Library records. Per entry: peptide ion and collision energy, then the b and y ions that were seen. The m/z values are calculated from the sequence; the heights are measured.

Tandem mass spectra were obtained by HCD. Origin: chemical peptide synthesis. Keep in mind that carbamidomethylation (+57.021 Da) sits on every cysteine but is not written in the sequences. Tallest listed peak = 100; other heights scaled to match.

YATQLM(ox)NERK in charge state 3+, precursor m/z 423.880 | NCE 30
147.113, 16% y1+
152.111, 4% y2++
235.108, 37% b2+
303.214, 30% y2+
336.155, 3% b3+
347.171, 7% y5++
403.713, 30% y6++
467.742, 23% y7++
518.266, 100% y8++
546.299, 58% y4+
553.785, 86% y9++
693.335, 61% y5+
806.419, 94% y6+
934.477, 20% y7+

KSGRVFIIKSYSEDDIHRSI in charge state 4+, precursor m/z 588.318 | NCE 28
110.071, 22% imm. H
132.102, 30% y1+
219.134, 7% y2+
256.651, 56% y4++
313.193, 48% y5++
370.706, 15% y6++
375.235, 37% y3+
394.742, 22% b7++
428.220, 15% y7++
451.285, 19% b8++
512.294, 100% y4+
515.332, 7% b9++
536.257, 22% y9++
537.623, 7% b14+++
558.848, 11% b10++
575.965, 11% b15+++
617.789, 15% y10++
625.378, 22% y5+
659.346, 7% b17+++
661.305, 52% y11++
675.394, 11% b6+
712.380, 4% y18+++
725.352, 44% y12++
740.405, 26% y6+
741.390, 59% y19+++
781.894, 11% y13++
788.478, 30% b7+
805.930, 7% b14++
855.432, 37% y7+
863.444, 44% b15++
901.562, 30% b8+
919.986, 4% b16++
984.474, 11% y8+
1071.506, 19% y9+

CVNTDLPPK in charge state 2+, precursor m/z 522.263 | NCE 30
147.113, 14% y1+
244.166, 22% y2+
260.106, 26% b2+
341.218, 100% y3+
374.149, 7% b3+
454.302, 20% y4+
569.329, 6% y5+
590.224, 9% b5+
670.377, 13% y6+
703.308, 3% b6+
784.420, 68% y7+
883.488, 7% y8+

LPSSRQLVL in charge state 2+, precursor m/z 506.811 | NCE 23
132.102, 46% y1+
211.144, 10% b2+
231.170, 10% y2+
298.176, 1% b3+
335.188, 5% b6++
391.730, 21% b7++
401.743, 2% y7++
441.264, 81% b8++
450.269, 100% y8++
669.368, 4% b6+
715.446, 4% y6+
782.452, 17% b7+
802.478, 28% y7+
881.520, 12% b8+
899.531, 16% y8+

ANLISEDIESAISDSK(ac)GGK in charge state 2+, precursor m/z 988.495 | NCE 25
186.087, 26% b2+
261.156, 13% y3+
299.171, 97% b3+
412.255, 39% b4+
431.261, 5% y4+
499.287, 5% b5+
518.293, 18% y5+
633.320, 17% y6+
720.352, 79% y7+
743.357, 19% b7+
833.436, 52% y8+
839.413, 23% y16++
856.441, 20% b8+
904.473, 41% y9+
985.484, 15% b9+
991.505, 68% y10+
1120.548, 80% y11+
1143.553, 5% b11+
1233.632, 27% y12+
1256.637, 15% b12+
1348.659, 47% y13+
1477.702, 21% y14+
1564.734, 100% y15+

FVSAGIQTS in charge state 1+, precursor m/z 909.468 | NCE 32
106.050, 22% y1+
207.098, 7% y2+
247.144, 57% b2+
334.176, 35% b3+
335.156, 59% y3+
405.213, 12% b4+
462.235, 100% b5+
575.319, 35% b6+
576.299, 10% y6+
663.331, 13% y7+
703.377, 14% b7+

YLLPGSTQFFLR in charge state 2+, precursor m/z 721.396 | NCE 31
175.119, 4% y1+
277.155, 67% b2+
288.203, 2% y2+
390.239, 3% b3+
435.271, 3% y3+
526.780, 79% y9++
582.340, 5% y4+
583.322, 14% y10++
710.398, 5% y5+
811.446, 5% y6+
898.478, 7% y7+
955.500, 20% y8+
1052.552, 100% y9+
1165.636, 9% y10+

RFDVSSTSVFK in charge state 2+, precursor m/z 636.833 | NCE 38
147.113, 100% y1+
294.181, 67% y2+
393.250, 8% y3+
419.204, 40% b3+
518.272, 18% b4+
605.304, 18% b5+
692.336, 10% b6+
793.384, 13% b7+
880.416, 63% b8+
979.484, 30% b9+
1126.553, 8% b10+

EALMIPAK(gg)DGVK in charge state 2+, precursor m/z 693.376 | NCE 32
147.113, 6% y1+
201.087, 19% b2+
303.203, 3% y3+
314.171, 38% b3+
414.732, 8% y7++
418.230, 4% y4+
445.212, 12% b4+
471.274, 1% y8++
558.296, 1% b5+
628.855, 1% y11++
660.367, 5% y5+
731.405, 4% y6+
828.457, 100% y7+
941.541, 19% y8+
1072.582, 11% y9+
1185.666, 3% y10+

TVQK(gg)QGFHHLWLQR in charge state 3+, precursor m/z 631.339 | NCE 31
175.119, 17% y1+
201.123, 83% b2+
303.178, 11% y2+
329.182, 7% b3+
416.262, 16% y3+
426.746, 22% y6++
495.275, 16% y7++
597.320, 35% y9++
602.341, 39% y4+
661.349, 23% y10++
715.425, 47% y5+
782.418, 83% y11++
846.448, 100% y12++
852.484, 37% y6+
895.982, 13% y13++
989.543, 14% y7+
1040.527, 5% b8+
1177.586, 5% b9+
1193.633, 6% y9+

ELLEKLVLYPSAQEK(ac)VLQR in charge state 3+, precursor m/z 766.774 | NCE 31
175.119, 47% y1+
243.134, 14% b2+
303.178, 44% y2+
307.181, 7% b5++
416.262, 63% y3+
515.330, 51% y4+
599.333, 93% y10++
613.356, 9% b5+
680.865, 13% y11++
685.436, 65% y5+
726.440, 15% b6+
814.478, 87% y6+
825.508, 35% b7+
938.592, 44% b8+
942.537, 70% y7+
1013.574, 56% y8+
1100.606, 72% y9+
1101.655, 56% b9+
1197.659, 100% y10+

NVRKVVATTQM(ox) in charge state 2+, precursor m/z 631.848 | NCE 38
166.053, 100% y1+
214.119, 12% b2+
294.112, 32% y2+
348.729, 2% b6++
370.220, 18% b3+
384.248, 2% b7++
395.159, 19% y3+
434.772, 4% b8++
485.296, 6% b9++
496.207, 3% y4+
498.315, 21% b4+
549.325, 8% b10++
597.383, 31% b5+
696.452, 50% b6+
767.489, 57% b7+
868.536, 24% b8+
969.584, 20% b9+
1097.643, 17% b10+

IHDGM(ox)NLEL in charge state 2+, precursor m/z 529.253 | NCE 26
132.102, 36% y1+
251.150, 6% b2+
261.145, 12% y2+
285.621, 1% b5++
342.642, 28% b6++
366.177, 2% b3+
374.229, 2% y3+
399.184, 37% b7++
423.199, 6% b4+
463.705, 15% b8++
570.234, 12% b5+
684.277, 100% b6+
797.361, 81% b7+
926.404, 60% b8+

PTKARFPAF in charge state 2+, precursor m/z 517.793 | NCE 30
166.086, 37% y1+
199.108, 35% b2+
237.123, 2% y2+
327.203, 7% b3+
334.176, 42% y3+
351.208, 8% b6++
398.240, 4% b4+
399.735, 13% b7++
418.742, 37% y7++
435.253, 61% b8++
469.266, 50% y8++
481.245, 6% y4+
554.341, 8% b5+
637.346, 15% y5+
701.409, 17% b6+
708.383, 67% y6+
836.478, 100% y7+
869.499, 12% b8+
937.525, 70% y8+